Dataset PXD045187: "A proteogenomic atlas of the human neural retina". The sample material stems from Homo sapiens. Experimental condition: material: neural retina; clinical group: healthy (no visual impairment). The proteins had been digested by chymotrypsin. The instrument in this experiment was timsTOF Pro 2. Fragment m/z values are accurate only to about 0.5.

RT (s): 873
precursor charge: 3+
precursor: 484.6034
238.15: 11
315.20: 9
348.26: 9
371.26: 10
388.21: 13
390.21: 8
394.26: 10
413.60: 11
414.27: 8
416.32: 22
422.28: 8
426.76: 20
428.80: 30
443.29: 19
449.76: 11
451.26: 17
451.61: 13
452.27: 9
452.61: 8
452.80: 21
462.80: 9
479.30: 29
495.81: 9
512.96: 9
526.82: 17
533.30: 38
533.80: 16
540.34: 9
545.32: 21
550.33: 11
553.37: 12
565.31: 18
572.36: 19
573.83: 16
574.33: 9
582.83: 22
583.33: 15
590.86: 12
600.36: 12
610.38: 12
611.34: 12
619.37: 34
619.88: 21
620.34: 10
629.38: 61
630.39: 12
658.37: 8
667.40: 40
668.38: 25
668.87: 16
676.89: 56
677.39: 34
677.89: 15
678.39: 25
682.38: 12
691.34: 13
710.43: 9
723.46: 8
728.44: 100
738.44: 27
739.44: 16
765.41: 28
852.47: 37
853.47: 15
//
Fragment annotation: 416.32: y4 | 553.37: y5 | 610.38: y6 | 667.40: y7 | 738.44: y8 | 852.47: y9 | 426.76: y9(2+) | 526.82: y11(2+) | 590.86: y12(2+) | 619.37: y13(2+) | 676.89: y14(2+) | 600.36: b6 | 582.83: b12(2+) | 739.44: y8 iso1 | 853.47: y9 iso1
Leading candidate: VDGKSINAGGHKVGL
How sure: confident, 99%
Mods: none | Molecular formula: C62H106N20O20 | Error: -0.6 ppm | Organism: Homo sapiens | Order taken from the database: S5-I6, V13-L15